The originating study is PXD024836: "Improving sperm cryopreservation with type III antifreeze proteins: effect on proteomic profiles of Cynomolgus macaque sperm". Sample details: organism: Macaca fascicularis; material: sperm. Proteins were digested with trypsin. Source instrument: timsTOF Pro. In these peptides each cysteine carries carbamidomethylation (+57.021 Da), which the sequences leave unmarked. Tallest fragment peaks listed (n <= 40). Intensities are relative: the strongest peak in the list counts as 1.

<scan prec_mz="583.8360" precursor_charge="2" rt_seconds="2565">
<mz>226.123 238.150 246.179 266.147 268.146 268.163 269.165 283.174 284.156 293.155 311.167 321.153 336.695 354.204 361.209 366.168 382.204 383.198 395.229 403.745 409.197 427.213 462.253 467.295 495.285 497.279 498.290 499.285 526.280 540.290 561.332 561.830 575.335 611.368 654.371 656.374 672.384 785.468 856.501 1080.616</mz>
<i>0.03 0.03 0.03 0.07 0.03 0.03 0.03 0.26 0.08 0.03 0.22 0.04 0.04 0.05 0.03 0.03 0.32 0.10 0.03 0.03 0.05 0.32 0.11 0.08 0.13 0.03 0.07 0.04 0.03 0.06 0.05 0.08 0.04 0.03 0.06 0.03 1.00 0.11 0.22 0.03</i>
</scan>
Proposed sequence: NT(-18.01)LAIPLTDVK (high, 85%)
PTMs: dehydration on T2 | Formula: C53H91N13O16 | Monoisotopic mass: 1165.6707 Da | Error: -11.3 ppm | Intensity explained: 75% | Neutral mass: 1165.657 Da | Order not shown by the fragments: N1-L3, V10-K11
Fragment annotation: {"y2 +VK": 246.179, "y3 +D": 361.209, "y4 +T": 462.253, "y5 +L": 575.335, "y6 +P": 672.384, "y6(2+)": 336.695, "y7 +I": 785.468, "y8 +A": 856.501, "b3 +NT(-18.01)L": 311.167, "b4 +A": 382.204, "b5 +I": 495.285, "y6-H2O": 654.371, "b3-H2O": 293.155, "a3": 283.174, "a5": 467.295, "int(T(-18.01)LA)": 268.163, "int(PLTD)": 427.213, "int(PLTDV)": 526.280}